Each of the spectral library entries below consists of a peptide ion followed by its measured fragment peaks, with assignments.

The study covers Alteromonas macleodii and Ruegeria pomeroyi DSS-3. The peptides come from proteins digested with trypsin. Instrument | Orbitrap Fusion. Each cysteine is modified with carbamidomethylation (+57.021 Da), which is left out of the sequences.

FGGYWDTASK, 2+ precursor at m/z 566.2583
157.0969 13
157.1334 25
158.0924 13
159.0915 42 imm(W)
169.1333 27
175.1188 66
177.1020 55 a2
184.1078 11
185.0918 16
187.0865 15 b2-H2O
193.0969 34
199.1071 15
201.1235 11
205.0970 89 b2
212.1027 50
217.1360 16
226.1185 11
230.1102 15
232.1404 12
234.1445 42 y2
237.1226 23
250.1185 13
258.1236 22
262.1183 72 b3
288.2025 60
302.1138 14
305.1817 28 y3
325.1500 16
325.1869 14
347.1705 18
397.1871 32
397.2540 12
403.1626 11 internal WDT
406.2293 65 y4
442.2770 25
443.2294 13
487.2982 58
487.7718 11
513.3140 76
521.2566 61 y5
584.2774 11
604.3417 16
621.3342 21
628.3406 66
630.3022 18
650.3609 79
707.3350 98 y6
735.3820 30
741.4241 56
749.3920 27
763.4455 32
777.3892 15
815.3350 13
830.4775 17
839.3731 18
848.4678 22
856.4000 11
870.3961 19 y7
877.4862 22
886.4470 13
904.4860 19
927.4102 51
949.5165 26
984.4414 100 y9
Confidence: very strong

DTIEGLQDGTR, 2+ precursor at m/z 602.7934
153.0657 1
158.0923 4 y1-NH3
170.0923 2
171.0762 3
171.1125 3 internal GL
173.1285 2
175.1188 12 y1
187.0711 2 internal EG
187.1439 7 internal TI-CO
189.0868 22 a2
197.1283 2 internal TI-H2O
198.0869 2
199.0711 16 b2-H2O
201.1231 4
215.1389 14 internal TI
216.0981 2 internal QD-CO
217.0816 31 b2
242.1500 1 internal LQ
243.1336 14 internal IE
244.0933 2 internal QD
254.1240 2
254.1499 3
256.1652 1
259.1393 1 y2-NH3
267.1330 1
272.1600 1
276.1664 2 y2
282.1444 3 internal IEG-H2O
284.1602 14
299.1716 2 internal GLQ
300.1547 6 internal IEG
302.1708 2 a3
312.1549 35 b3-H2O
314.2072 4
316.1605 2 y3-NH3
325.1871 3
328.1501 2
330.1656 6 b3
333.1876 61 y3
343.1977 2
367.1245 1
367.2336 2
385.1292 2
385.2444 4
410.2047 1
431.1861 3 y4-NH3
448.2147 15 y4
456.2823 2
459.2087 2 b4
476.7464 1
498.2207 3 b5-H2O
516.2309 2 b5
558.2618 3 y5-H2O
559.2469 8 y5-NH3
576.2729 25 y5
689.3564 13 y6
711.3407 1
728.3705 2 y7-H2O
729.3527 4 y7-NH3
746.3781 100 y7
857.4102 16 y8-H2O
875.4208 84 y8
962.5248 2
988.5045 17 y9
Confidence: very strong